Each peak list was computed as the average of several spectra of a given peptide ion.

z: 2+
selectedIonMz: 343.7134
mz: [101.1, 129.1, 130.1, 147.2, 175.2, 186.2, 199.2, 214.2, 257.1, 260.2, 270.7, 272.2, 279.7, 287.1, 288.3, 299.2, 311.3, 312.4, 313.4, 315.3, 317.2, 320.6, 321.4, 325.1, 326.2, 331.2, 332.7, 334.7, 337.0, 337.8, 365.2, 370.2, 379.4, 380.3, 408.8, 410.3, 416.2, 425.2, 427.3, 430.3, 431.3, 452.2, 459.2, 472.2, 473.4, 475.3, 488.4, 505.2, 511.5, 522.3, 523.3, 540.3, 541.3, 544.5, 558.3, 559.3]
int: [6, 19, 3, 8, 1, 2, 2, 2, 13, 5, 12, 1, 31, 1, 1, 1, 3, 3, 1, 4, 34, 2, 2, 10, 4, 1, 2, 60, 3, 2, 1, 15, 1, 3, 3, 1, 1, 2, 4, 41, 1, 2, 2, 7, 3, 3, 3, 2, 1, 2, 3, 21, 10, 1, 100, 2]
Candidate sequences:
1. GAQLGLK, 98%
PTMs: none | Formula: C30H55N9O9 | Calculated mass: 685.4123 Da | Bonds covered: 6 of 6 | From protein: Dihydrolipoyl dehydrogenase, mitochondrial (dld1, O00087) | Location: 64-70 | Protein's organism: Schizosaccharomyces pombe | Residues the ladder does not order: none
Fragment ions:
- a2, 101.1
- b2, 129.1
- y1, 147.2
- b3, 257.1
- y2, 260.2
- y5²⁺, 279.7
- y6²⁺, 315.3
- y3, 317.2
- prec-H2O²⁺, 334.7
- b4, 370.2
- b5, 427.3
- y4, 430.3
- y4 iso1, 431.3
- b6-H2O, 522.3
- b6-NH3, 523.3
- b6, 540.3
- y5, 558.3
- y5 iso1, 559.3

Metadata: Taxon: Schizosaccharomyces pombe. The peptide ions were fragmented by CID. Fragment m/z values are accurate only to about 0.5.